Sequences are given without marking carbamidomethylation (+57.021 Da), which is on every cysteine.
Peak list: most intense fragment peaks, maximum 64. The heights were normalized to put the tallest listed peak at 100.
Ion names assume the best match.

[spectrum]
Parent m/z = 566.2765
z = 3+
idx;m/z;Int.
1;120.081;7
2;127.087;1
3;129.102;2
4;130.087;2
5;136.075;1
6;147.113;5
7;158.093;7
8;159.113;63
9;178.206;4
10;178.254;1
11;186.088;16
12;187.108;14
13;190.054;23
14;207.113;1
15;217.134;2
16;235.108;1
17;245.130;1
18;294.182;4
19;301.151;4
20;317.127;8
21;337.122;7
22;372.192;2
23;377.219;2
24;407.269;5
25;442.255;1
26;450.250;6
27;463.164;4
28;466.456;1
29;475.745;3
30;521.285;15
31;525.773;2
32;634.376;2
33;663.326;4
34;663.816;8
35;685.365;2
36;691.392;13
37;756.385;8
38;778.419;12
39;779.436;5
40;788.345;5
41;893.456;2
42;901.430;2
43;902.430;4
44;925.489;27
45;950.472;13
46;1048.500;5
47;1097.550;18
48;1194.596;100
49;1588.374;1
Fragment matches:
  147.113 y1 +K
  294.182 y2 +F
  407.269 y3 +L
  685.365 y5 +YD
  756.385 y6 +A
  893.456 y7 +H
  950.472 y8 +G
  475.745 y8++
  1097.550 y9 +F
  1194.596 y10 +P
  663.326 y11++ +M
  187.108 b2 +SV
  301.151 b3 +N
  372.192 b4 +A
  129.102 y1-H2O
  130.087 y1-NH3
  159.113 a2
  158.093 int NA-CO
  186.088 int NA
  207.113 int AY-CO
  217.134 int PF-CO
  235.108 int AY
  245.130 int PF
  317.127 int NAM
  120.081 imm F
  136.075 imm Y
Candidate: SVNAMPFGHAYDLFK
Probability correct: 0.99
Modified residues: none
Calculated monoisotopic mass: 1695.8079 Da
Bond coverage: 12 of 14
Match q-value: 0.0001
From protein: Exosome complex component 10 homolog (LOC113502926, A0A7E5WIJ7)
Location: 33-47
Precursor neutral mass: 1695.808 Da
Order not fixed by the main ion series: S1-V2, Y11-D12

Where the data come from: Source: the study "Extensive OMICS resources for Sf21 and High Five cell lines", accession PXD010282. Species in the dataset: Spodoptera frugiperda and Trichoplusia ni. The proteins were cleaved with trypsin. Note that fragments of known charge are reported as if singly charged.